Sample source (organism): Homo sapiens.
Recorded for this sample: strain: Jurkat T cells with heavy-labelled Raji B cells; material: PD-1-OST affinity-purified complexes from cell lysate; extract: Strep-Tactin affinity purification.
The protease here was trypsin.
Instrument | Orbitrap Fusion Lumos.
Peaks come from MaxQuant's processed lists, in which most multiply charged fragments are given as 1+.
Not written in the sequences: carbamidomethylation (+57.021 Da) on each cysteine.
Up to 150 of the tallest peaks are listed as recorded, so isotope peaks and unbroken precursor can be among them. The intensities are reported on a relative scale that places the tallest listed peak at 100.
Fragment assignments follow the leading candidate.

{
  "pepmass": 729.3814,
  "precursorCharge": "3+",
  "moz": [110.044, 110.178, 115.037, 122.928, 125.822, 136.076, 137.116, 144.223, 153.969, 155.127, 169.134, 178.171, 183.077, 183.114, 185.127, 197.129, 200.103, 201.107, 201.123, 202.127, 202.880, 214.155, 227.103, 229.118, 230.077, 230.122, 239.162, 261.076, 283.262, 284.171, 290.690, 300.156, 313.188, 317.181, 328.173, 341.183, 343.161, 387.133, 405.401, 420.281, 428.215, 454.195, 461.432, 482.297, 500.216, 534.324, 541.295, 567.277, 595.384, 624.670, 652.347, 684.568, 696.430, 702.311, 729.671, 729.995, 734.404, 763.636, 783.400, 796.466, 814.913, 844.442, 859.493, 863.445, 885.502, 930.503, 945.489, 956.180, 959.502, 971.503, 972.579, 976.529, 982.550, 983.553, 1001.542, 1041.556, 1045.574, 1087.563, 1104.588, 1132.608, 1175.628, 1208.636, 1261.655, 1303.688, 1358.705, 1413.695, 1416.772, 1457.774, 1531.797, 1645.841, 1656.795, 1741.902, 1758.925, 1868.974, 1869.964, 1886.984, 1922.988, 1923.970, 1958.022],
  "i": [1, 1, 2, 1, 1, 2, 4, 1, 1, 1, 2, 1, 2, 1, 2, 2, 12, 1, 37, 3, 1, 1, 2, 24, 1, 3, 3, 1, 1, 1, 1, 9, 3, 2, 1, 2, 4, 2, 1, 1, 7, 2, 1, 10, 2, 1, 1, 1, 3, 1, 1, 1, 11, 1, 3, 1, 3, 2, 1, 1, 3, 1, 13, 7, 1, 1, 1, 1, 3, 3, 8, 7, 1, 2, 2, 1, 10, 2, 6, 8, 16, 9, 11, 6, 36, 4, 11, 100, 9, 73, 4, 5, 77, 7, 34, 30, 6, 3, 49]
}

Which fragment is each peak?
155.127,y1
284.171,y2
420.281,y3
534.324,y4
734.404,y6
863.445,y7
976.529,y8
1104.588,y9
1175.628,y10
1303.688,y11
652.347,y11 2+
1416.772,y12
1531.797,y13
1645.841,y14
1758.925,y15
1886.984,y16
1958.022,y17
229.118,b2
300.156,b3
428.215,b4
541.295,b5
137.116,y1-H2O
959.502,y8-NH3
1087.563,y9-NH3
814.913,y14-NH3 2+
1741.902,y15-NH3
1868.974,y16-H2O
1869.964,y16-NH3
201.123,a2
185.127,int(LA)
200.103,int(AQ)
230.077,int(ND)
313.188,int(LAQ)
343.161,int(IND)
201.107,int(AQ) 13C
202.127,a2 13C
230.122,b2 13C

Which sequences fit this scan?
DLAQINDLQAQLEEANK[Label:13C(6)15N(2)]EK[Label:13C(6)15N(2)]
Est. probability: 99%

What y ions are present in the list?
y1, y2, y3, y4, y6, y7, y8, y9, y10, y11, y12, y13, y14, y15, y16 and y17.

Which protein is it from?
Unconventional myosin-XVIIIa (MYO18A, Q92614), residues 1772 to 1790.

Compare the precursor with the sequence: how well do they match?
The calculated m/z comes out at 729.3805, for an error of +1.2 ppm.

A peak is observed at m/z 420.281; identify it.
That's y3 at m/z 420.281, in other words the last 3 residues (KEK), charge 1+.